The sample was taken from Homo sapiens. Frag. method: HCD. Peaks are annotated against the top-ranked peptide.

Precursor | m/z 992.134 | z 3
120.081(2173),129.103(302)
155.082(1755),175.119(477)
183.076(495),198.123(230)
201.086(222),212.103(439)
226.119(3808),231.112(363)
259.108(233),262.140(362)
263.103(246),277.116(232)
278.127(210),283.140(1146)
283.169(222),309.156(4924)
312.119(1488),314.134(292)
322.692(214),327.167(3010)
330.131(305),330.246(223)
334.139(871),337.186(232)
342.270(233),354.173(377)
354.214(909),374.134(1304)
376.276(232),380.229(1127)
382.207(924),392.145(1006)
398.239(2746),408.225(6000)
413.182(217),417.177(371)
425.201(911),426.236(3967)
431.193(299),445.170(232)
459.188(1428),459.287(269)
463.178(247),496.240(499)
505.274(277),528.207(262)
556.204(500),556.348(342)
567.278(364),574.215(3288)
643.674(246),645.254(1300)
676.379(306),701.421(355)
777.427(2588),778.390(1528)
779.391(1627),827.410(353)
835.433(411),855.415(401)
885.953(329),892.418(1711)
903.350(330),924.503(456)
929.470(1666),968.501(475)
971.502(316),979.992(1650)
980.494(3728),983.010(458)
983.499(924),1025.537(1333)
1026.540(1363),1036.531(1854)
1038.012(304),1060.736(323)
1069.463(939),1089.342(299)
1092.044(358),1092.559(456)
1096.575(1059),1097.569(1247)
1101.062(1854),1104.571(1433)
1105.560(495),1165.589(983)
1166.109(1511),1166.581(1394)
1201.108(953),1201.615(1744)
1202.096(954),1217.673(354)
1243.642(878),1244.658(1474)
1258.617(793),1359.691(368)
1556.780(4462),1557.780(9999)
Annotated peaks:
  262.140 y2
  425.201 y3
  496.240 y4
  567.278 y5
  892.418 y8
  1104.571 y10
  835.433 y15++
  885.953 y16++
  929.470 y17++
  979.992 y18++
  1036.531 y19++
  1101.062 y20++
  1165.589 y21++
  1201.108 y22++
  1258.617 y23++
  183.076 b2
  312.119 b3
  459.188 b4
  574.215 b5
  645.254 b6
  903.350 b8
  129.103 y1-H2O
  1092.044 y20-H2O++
  1092.559 y20-NH3++
  556.204 b5-H2O
  155.082 a2
  431.193 a4
  283.140 int PNA
  330.131 int AEE
  334.139 int FDA
  374.134 int EFD-H2O
  392.145 int EFD
  120.081 immonium F
  980.494 y18++ isotope
  1201.615 y22++ isotope
Candidates: {"[Gln->pyro-Glu]-QAEFDAEELTSTSVEHIIVNPNAAYDK": 0.99}
Modified residues: cyclisation to pyroglutamate on the N-terminus; Formula: C130H196N32O48; Theoretical neutral mass: 2973.3880 Da; Share of listed intensity explained: 35%; Bond coverage: 17 of 26; Protein match: Dynactin subunit 2 (DCTN2, Q13561); Protein positions: 30-56
Further peaks fit a co-eluting peptide: PGATVPTDFATFPSSAFLR, charge 2, m/z 991.51; its peaks: y1 175.119, b3 226.119, b4 327.167, b5 426.236, y7 777.427, y9 1025.537, y10 1096.575, y11 1243.642, y14 1556.780